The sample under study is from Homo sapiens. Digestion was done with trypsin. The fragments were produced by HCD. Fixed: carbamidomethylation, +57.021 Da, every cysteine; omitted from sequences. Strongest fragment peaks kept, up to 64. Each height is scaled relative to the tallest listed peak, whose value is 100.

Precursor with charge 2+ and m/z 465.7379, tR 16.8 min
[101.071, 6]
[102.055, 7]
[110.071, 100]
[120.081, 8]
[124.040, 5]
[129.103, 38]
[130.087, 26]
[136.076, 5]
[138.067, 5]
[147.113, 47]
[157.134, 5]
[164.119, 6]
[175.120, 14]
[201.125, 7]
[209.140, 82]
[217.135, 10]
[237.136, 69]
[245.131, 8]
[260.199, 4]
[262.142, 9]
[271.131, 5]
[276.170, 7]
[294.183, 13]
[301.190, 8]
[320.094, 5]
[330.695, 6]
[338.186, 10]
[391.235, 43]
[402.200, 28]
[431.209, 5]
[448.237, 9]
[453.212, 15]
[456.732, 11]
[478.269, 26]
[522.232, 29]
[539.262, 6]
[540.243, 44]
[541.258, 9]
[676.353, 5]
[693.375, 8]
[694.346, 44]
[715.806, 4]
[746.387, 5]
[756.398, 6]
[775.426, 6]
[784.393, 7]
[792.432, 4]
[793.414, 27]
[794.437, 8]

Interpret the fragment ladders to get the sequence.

The precursor at m/z 465.7379, charge 2+, has a neutral mass of 929.461 Da.

y ions, from the C-terminus, starting at water plus a proton (19.018):
y1 147.113: +128.095 = K
y2 294.183: +147.070 = F
y3 391.235: +97.052 = P
y4 478.269: +87.034 = S
y6 694.346: +216.077 = a gap that could be D + T, or E + S
y7 793.414: +99.068 = V
Last y ion to MH+: 137.05 = H

b ladder, read from the N-terminal end, beginning with a proton (1.007):
b2 237.136: +236.129 = a gap that could be H + V
b3 338.186: +101.050 = T
b4 453.212: +115.026 = a mass that would fit D
b5 540.243: +87.031 = S
Delta mass, final b ion to full peptide (MH+ minus water): 372.21 = a gap, left open

So far the sequence reads HVT[gap 115.026]SPFK, with masses in place of the unread parts.

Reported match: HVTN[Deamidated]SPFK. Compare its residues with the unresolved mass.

Gap 115.026 -> N[Deamidated] (115.027)
Whole peptide: calculated 929.461 Da, measured 929.461.

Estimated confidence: confident, 99%
Ions assigned: 147.113 = y1, 294.183 = y2, 391.235 = y3, 478.269 = y4, 694.346 = y6, 793.414 = y7, 237.136 = b2, 338.186 = b3, 453.212 = b4, 540.243 = b5, 129.103 = y1-H2O, 130.087 = y1-NH3, 276.170 = y2-H2O, 522.232 = b5-H2O, 209.140 = a2, 456.732 = prec-H2O++, 201.125 = internal VT, 217.135 = internal PF-CO, 245.131 = internal PF, 110.071 = Imm-H, 120.081 = Imm-F